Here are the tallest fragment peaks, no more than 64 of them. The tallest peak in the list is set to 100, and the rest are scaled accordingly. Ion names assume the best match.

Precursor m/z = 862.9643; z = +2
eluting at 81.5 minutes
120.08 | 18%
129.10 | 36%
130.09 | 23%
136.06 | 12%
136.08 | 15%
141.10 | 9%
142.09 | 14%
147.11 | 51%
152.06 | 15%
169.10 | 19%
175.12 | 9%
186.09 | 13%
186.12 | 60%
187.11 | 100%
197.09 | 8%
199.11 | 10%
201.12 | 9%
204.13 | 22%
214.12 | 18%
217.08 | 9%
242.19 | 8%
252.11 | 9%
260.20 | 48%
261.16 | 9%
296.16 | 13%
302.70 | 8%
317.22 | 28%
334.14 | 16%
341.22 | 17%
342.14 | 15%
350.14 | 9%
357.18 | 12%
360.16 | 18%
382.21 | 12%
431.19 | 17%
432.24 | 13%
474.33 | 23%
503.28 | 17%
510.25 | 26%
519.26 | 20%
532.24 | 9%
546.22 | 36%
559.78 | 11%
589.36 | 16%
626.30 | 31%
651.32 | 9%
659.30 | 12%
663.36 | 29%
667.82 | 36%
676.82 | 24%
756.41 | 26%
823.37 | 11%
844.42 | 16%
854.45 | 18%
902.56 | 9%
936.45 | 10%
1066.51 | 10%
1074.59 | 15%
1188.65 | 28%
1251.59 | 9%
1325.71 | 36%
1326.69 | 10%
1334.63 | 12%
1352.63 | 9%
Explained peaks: {"147.11": "y1", "260.20": "y2", "474.33": "y4", "589.36": "y5", "902.56": "y8", "1074.59": "y10", "1188.65": "y11", "1325.71": "y12", "663.36": "y12^2", "756.41": "y13^2", "214.12": "b2", "651.32": "b5", "823.37": "b7", "936.45": "b8", "519.26": "b9^2", "1251.59": "b11", "626.30": "b11^2", "1352.63": "b12", "676.82": "b12^2", "129.10": "y1-H2O", "130.09": "y1-NH3", "242.19": "y2-H2O", "197.09": "b2-NH3", "382.21": "b3-H2O", "510.25": "b9-H2O^2", "559.78": "b10-H2O^2", "1334.63": "b12-H2O", "667.82": "b12-H2O^2", "186.12": "a2", "854.45": "precursor-NH3^2", "201.12": "int(TV)", "217.08": "int(DT)", "252.11": "int(HN)"}
Match: NVK[+58.0055]HNGDLTVDTIIK [medium]
Neutral mass: 1723.914 Da

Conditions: Species in the dataset: Caenorhabditis elegans and Homo sapiens. The proteins were cleaved with trypsin. Instrument: Q Exactive HF (fragmentation by HCD).